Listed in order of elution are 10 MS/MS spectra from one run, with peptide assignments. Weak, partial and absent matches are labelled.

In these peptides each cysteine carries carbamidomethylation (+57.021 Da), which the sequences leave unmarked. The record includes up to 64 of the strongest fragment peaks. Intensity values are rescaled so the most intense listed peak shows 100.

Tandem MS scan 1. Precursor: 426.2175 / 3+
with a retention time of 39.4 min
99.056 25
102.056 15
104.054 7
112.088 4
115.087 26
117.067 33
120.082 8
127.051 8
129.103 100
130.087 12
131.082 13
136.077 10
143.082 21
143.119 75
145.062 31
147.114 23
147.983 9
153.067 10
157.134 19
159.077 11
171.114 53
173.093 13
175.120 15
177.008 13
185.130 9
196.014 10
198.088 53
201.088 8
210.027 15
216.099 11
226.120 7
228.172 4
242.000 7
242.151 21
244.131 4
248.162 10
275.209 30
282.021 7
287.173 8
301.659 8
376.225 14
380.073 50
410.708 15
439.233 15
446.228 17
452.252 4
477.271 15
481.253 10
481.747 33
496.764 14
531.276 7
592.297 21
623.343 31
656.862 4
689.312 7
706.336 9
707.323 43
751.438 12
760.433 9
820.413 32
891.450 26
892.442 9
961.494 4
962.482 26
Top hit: GSAVAALN[Deamidated]DSDKK
Confidence: firm
PTMs: deamidation on N8
Error: +0.0 ppm
Ion assignments:
- 117.07: a2
- 127.05: b2-H2O
- 129.10: y1-H2O
- 130.09: y1-NH3
- 145.06: b2
- 147.11: y1
- 198.09: b3-H2O
- 216.10: b3
- 242.15: internal AVA
- 275.21: y2
- 410.71: y7++
- 439.23: b6-H2O
- 446.23: y8++
- 477.27: y4
- 481.75: y9++
- 531.28: y10++
- 592.30: y5
- 689.31: y6-H2O
- 707.32: y6
- 820.41: y7
- 891.45: y8
- 962.48: y9

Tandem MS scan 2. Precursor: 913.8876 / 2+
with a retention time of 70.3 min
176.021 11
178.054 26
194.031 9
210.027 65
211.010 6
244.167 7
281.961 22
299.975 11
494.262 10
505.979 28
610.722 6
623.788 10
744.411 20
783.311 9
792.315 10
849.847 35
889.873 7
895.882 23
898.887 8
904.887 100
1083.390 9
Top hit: GPAEQFGENDHIYSPK with a calcium ion in place of two protons (+37.947 Da) (unlocalised)
Confidence: tentative
Ion assignments:
- 244.17: y2
- 494.26: y4
- 610.72: b11++
- 744.41: y6
- 783.31: b14-H2O++
- 792.32: b14++
- 904.89: prec-H2O++

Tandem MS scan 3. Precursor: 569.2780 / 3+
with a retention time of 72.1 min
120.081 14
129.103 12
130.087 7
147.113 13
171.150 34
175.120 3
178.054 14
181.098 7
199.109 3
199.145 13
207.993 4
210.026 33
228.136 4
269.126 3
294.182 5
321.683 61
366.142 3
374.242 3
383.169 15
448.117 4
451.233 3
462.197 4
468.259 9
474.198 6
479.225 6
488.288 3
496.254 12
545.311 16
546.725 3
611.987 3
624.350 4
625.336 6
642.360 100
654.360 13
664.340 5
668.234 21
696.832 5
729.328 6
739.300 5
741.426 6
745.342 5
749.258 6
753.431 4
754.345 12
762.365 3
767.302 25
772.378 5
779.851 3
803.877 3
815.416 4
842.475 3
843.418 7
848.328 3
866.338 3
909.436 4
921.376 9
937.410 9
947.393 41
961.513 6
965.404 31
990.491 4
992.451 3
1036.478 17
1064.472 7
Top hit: VVDCGDVPTVPGNNIK + a sodium ion in place of a proton (+21.982 Da) (site open)
Confidence: good
Ion assignments:
- 129.10: y1-H2O
- 130.09: y1-NH3
- 147.11: y1
- 171.15: a2
- 181.10: internal PT-H2O
- 199.11: internal PT
- 199.15: b2
- 228.14: internal NI
- 269.13: internal PGN
- 321.68: y6++
- 374.24: y3
- 383.17: internal PGNN
- 474.20: b4
- 488.29: y4
- 496.25: internal PGNNI
- 545.31: y5
- 625.34: y6-NH3
- 642.36: y6
- 668.23: b6
- 696.83: y13++
- 741.43: y7
- 745.34: y14-H2O++
- 754.35: y14++
- 767.30: b7
- 803.88: y15++
- 842.48: y8
- 937.41: a9
- 947.39: b9-H2O
- 965.40: b9
- 1036.48: a10
- 1064.47: b10

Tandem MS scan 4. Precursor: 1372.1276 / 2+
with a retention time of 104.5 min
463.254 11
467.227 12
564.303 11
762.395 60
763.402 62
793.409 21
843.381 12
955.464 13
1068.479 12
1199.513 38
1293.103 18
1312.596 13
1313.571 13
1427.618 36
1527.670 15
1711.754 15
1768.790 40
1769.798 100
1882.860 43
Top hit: GTGPAM[Oxidation]TDLLGGQVDIMCDQTTNTTK isolated at M+2
Confidence: good
PTMs: oxidation on M6
Ion assignments:
- 463.25: y4
- 467.23: b6-CH4SO
- 564.30: y5
- 793.41: y7
- 955.46: b10-H2O
- 1068.48: y9
- 1199.51: y10
- 1312.60: y11
- 1427.62: y12
- 1768.79: y16
- 1769.80: y16 13C

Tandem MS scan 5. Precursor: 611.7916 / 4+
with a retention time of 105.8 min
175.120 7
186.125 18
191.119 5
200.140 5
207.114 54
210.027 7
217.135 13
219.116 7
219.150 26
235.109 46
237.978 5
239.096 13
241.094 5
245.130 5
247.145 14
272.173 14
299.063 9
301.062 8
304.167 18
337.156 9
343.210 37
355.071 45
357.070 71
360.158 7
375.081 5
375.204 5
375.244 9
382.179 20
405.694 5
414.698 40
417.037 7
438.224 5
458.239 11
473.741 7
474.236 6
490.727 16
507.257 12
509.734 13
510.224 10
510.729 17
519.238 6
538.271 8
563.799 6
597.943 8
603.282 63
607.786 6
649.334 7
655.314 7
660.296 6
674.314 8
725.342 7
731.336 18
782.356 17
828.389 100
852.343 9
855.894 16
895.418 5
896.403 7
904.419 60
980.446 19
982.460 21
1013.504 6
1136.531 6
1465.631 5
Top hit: YAFVGVPFDEGNIGKPGSEDAPR + a sodium ion in place of a proton (+21.982 Da) (site open)
Confidence: good
Ion assignments:
- 175.12: y1
- 186.13: internal GK
- 191.12: internal AF-CO
- 207.11: a2
- 217.14: internal PF-CO
- 219.12: internal AF
- 219.15: internal FV-CO
- 235.11: b2
- 245.13: internal PF
- 247.15: internal FV
- 272.17: y2
- 304.17: internal FVG
- 343.21: y3
- 375.20: internal AFVG
- 382.18: b3
- 405.69: y8-H2O++
- 414.70: y8++
- 458.24: y4
- 507.26: y10++
- 538.27: b5
- 563.80: y11++
- 603.28: y17+++
- 649.33: y13++
- 655.31: y19+++
- 674.31: y6
- 731.34: y7
- 782.36: y15++
- 828.39: y8
- 855.89: y16++
- 895.42: y17-H2O++
- 904.42: y17++
- 982.46: y19++
- 1013.50: y10

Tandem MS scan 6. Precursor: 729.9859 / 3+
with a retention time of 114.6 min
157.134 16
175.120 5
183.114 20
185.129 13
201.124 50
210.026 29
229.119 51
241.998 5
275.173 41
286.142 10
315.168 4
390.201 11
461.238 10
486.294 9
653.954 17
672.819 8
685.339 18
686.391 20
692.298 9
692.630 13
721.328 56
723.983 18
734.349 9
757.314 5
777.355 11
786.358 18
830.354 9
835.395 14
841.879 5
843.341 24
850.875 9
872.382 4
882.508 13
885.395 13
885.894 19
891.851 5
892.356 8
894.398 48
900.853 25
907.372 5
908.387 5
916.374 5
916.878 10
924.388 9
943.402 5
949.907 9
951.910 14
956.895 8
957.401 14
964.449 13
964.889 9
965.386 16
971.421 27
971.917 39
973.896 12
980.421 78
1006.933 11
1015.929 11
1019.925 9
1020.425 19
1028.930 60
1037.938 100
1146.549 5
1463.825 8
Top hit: IDGDSESQVAAIETCIADGAK with a calcium ion in place of two protons (+37.947 Da) (unlocalised)
Confidence: good
Ion assignments:
- 157.13: internal AI-CO
- 185.13: internal AI
- 201.12: a2
- 229.12: b2
- 275.17: y3
- 286.14: b3
- 315.17: internal SQV
- 390.20: y4
- 461.24: y5
- 653.95: y19+++
- 723.98: prec-H2O+++
- 734.35: y7
- 777.36: y15-H2O++
- 786.36: y15++
- 835.40: y8
- 841.88: y16-H2O++
- 850.88: y16++
- 885.40: y17-H2O++
- 885.89: y17-NH3++
- 894.40: y17++
- 943.40: y18-NH3++
- 951.91: y18++
- 971.42: y19-H2O++
- 971.92: y19-NH3++
- 980.42: y19++
- 1028.93: y20-H2O++
- 1037.94: y20++

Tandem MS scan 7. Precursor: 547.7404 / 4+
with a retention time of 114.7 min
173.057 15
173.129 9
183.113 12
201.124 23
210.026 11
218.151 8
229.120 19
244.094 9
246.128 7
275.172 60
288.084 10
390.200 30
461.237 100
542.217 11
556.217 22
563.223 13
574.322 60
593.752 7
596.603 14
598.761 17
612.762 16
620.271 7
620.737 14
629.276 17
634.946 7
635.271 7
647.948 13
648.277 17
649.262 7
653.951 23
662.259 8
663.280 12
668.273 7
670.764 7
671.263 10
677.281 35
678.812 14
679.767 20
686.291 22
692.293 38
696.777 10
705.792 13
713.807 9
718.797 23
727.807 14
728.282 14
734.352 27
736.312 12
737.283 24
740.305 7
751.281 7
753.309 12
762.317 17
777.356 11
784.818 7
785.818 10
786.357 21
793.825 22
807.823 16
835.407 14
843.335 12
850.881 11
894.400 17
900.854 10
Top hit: IDGDSESQVAAIETCIADGAK plus a calcium ion in place of two protons (+37.947 Da), site not determined
Confidence: good
Ion assignments:
- 173.06: internal DG
- 201.12: a2
- 218.15: y2
- 229.12: b2
- 244.09: internal ADG
- 275.17: y3
- 288.08: internal DGD
- 390.20: y4
- 461.24: y5
- 574.32: y6
- 593.75: y11++
- 620.27: y12-H2O++
- 629.28: y12++
- 678.81: y13++
- 734.35: y7
- 777.36: y15-H2O++
- 786.36: y15++
- 835.41: y8
- 850.88: y16++
- 894.40: y17++

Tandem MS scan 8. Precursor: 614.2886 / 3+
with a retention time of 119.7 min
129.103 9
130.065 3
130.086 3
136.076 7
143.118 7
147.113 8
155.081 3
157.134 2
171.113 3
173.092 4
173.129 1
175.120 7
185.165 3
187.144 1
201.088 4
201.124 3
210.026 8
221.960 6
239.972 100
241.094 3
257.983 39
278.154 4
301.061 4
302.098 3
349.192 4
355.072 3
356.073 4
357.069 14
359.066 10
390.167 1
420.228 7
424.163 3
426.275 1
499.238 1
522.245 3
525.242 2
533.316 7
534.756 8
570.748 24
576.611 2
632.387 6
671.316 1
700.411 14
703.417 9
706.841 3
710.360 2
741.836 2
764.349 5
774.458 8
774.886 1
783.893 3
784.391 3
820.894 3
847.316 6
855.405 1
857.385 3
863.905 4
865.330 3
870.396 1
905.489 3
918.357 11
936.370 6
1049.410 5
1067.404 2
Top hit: EALDANNDAMAAVIAAMK plus a sodium ion in place of a proton (+21.982 Da), site not determined
Confidence: good
Ion assignments:
- 129.10: y1-H2O
- 130.09: y1-NH3
- 147.11: y1
- 173.09: a2
- 201.09: b2
- 278.15: y2
- 349.19: y3
- 420.23: y4
- 533.32: y5
- 632.39: y6
- 671.32: y13++
- 703.42: y7
- 706.84: y14++
- 764.35: y15++
- 774.46: y8
- 820.89: y16++
- 847.32: b8-H2O
- 865.33: b8
- 905.49: y9
- 918.36: b9-H2O
- 936.37: b9
- 1049.41: b10-H2O
- 1067.40: b10

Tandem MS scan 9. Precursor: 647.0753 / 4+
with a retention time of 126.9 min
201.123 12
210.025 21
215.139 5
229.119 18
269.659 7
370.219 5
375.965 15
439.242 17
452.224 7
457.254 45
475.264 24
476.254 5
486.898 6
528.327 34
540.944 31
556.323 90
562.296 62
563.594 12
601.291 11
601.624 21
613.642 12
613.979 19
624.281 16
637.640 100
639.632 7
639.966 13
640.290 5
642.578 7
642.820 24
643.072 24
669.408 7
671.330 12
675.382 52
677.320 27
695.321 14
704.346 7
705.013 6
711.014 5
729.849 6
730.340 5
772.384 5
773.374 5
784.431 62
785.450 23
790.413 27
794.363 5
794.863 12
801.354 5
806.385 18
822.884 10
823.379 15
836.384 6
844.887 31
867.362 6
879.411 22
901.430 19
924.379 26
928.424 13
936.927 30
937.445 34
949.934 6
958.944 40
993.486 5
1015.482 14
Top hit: RGGVSVIDLTELCPIFDISGTAAR with a potassium ion in place of a proton (+37.956 Da) (unlocalised)
Confidence: tentative
Ion assignments:
- 201.12: internal IS
- 215.14: internal LT
- 229.12: internal ID
- 269.66: b6-H2O++
- 370.22: b4
- 439.24: b5-H2O
- 457.25: b5
- 475.26: y5
- 528.33: a6
- 556.32: b6
- 562.30: y6
- 642.58: prec-H2O++++
- 642.82: prec-NH3++++
- 643.07: prec-NH3++++ 13C
- 669.41: b7
- 675.38: y7
- 772.38: y8-H2O
- 773.37: y8-NH3
- 784.43: b8
- 790.41: y8
- 794.36: y14++
- 836.38: y15-NH3++
- 844.89: y15++
- 901.43: y16++
- 949.93: y17-H2O++
- 958.94: y17++
- 1015.48: y18++

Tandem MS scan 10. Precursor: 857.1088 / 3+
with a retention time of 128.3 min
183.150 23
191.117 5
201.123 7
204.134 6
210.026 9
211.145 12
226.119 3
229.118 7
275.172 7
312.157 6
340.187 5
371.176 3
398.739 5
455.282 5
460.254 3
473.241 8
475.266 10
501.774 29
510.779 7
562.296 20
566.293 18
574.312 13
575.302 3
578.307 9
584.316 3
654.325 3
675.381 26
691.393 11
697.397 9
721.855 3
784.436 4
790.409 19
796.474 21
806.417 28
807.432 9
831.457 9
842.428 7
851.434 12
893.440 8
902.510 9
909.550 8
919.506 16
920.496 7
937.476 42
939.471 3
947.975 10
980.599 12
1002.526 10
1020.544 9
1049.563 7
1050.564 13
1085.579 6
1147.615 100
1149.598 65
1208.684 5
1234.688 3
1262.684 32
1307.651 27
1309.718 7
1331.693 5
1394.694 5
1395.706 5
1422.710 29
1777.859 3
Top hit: no confident match

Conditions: Proteolysis: trypsin. Tandem mass spectra were obtained on Q Exactive.